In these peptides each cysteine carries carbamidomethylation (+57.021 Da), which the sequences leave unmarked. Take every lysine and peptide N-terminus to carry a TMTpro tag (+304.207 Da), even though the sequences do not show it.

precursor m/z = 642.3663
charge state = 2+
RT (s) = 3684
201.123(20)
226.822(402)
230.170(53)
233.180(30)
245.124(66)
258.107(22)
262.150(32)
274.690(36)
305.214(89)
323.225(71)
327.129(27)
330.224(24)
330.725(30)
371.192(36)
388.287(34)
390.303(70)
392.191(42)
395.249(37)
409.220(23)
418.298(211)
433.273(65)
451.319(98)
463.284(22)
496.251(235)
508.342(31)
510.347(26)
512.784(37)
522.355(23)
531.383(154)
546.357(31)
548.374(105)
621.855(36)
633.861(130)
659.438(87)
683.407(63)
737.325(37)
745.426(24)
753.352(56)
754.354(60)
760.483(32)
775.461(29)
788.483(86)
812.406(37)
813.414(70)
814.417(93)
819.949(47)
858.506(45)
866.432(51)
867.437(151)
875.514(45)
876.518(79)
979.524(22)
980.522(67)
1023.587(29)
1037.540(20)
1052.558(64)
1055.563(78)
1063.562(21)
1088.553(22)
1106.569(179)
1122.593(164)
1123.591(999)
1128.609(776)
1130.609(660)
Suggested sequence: LIQESFSR 75%; else LLQESFSR 20%
Mass alone cannot separate the I and L versions.
Measured neutral mass: 1282.718 Da
Marked peaks (best match): 262.15 -> y2 +SR; 409.22 -> y3 +F; 496.25 -> y4 +S; 753.35 -> y6 +QE; 866.43 -> y7 +I; 418.30 -> b1 +L; 531.38 -> b2 +I; 659.44 -> b3 +Q; 788.48 -> b4 +E; 875.51 -> b5 +S; 245.12 -> y2-17; 392.19 -> y3-17; 390.30 -> a1; 760.48 -> a4; 305.21 -> tag ion

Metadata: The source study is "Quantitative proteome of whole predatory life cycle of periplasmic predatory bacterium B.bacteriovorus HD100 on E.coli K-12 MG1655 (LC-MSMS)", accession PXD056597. Sample origin: Bdellovibrio bacteriovorus HD100. Recorded for this sample: strain: HD100 and K-12 MG1655; material: cell pellet; genotype: wild type; medium: Ca/HEPES buffer. For digestion, trypsin was used. What were the spectra measured on? Orbitrap Fusion Lumos.